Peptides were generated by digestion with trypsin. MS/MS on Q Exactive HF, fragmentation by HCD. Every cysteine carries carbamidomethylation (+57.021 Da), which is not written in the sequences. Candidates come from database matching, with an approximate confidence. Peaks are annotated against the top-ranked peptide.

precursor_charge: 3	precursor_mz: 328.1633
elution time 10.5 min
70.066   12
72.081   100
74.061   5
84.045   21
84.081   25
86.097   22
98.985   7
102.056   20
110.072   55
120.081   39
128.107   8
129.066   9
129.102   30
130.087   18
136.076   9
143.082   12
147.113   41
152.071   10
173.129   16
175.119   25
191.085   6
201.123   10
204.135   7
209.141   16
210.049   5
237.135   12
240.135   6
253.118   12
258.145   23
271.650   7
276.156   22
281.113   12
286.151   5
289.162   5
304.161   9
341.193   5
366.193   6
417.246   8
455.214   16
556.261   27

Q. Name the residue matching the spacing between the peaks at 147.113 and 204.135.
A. A difference of 57.022 is observed; it matches glycine (G), residue mass 57.021.

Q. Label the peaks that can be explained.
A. 147.113 -> y1 +K | 74.061 -> y1++ | 204.135 -> y2 +G | 341.193 -> y3 +H | 237.135 -> b2 +HV | 129.102 -> y1-H2O | 130.087 -> y1-NH3 | 366.193 -> b3-H2O | 209.141 -> a2 | 72.081 -> imm V | 84.045 -> imm E-H2O | 84.081 -> imm K-NH3 | 102.056 -> imm E | 110.072 -> imm H | 120.081 -> imm F

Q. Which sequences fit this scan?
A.
- HVFEEHGK, probability 90%

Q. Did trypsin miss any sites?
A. The peptide contains none.

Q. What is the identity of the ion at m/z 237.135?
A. At m/z 237.135: b2, corresponding to the first 2 residues (HV), charge 1+.